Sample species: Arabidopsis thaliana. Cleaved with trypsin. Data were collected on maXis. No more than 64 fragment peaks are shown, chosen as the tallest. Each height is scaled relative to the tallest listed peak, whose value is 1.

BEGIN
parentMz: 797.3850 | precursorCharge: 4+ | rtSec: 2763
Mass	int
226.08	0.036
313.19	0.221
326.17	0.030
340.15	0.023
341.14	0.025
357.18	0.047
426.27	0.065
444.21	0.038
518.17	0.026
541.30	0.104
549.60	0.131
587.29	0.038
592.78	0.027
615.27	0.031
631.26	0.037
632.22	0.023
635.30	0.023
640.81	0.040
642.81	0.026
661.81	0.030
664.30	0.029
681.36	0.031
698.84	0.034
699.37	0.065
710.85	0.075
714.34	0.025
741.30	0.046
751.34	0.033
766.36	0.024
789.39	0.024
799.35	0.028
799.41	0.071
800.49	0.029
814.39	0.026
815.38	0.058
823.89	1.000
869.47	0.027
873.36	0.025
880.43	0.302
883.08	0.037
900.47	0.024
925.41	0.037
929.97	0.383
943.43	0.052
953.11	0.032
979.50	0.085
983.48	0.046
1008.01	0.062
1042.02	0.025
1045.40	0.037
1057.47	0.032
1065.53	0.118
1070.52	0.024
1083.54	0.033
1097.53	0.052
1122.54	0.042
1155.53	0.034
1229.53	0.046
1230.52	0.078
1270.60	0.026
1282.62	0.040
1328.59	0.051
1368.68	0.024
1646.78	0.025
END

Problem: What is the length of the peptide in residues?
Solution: Residues: 29.

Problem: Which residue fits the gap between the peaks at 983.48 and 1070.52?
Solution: Gap 87.04: serine (S), residue mass 87.03.

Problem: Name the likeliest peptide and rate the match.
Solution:
  ALQLDSADENN(deam)GVVIPEVHNSHEVENLDK, 98%

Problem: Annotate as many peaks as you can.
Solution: [(313.19, "b3"), (326.17, "int(PEV)"), (357.18, "int(QLD)"), (426.27, "b4"), (444.21, "int(QLDS)"), (541.30, "b5"), (549.60, "y14+++"), (587.29, "y15+++"), (592.78, "y10++"), (664.30, "int(PEVHNS)"), (681.36, "b7-H2O"), (699.37, "b7"), (710.85, "y12++"), (766.36, "y13-H2O++"), (814.39, "b8"), (815.38, "y14-NH3++"), (823.89, "y14++"), (880.43, "y15++"), (929.97, "y16++"), (943.43, "b9"), (979.50, "y17++"), (983.48, "y8"), (1008.01, "y18++"), (1057.47, "b10"), (1065.53, "y19++"), (1070.52, "y9"), (1122.54, "y20++"), (1229.53, "b12"), (1328.59, "b13"), (1646.78, "y14")]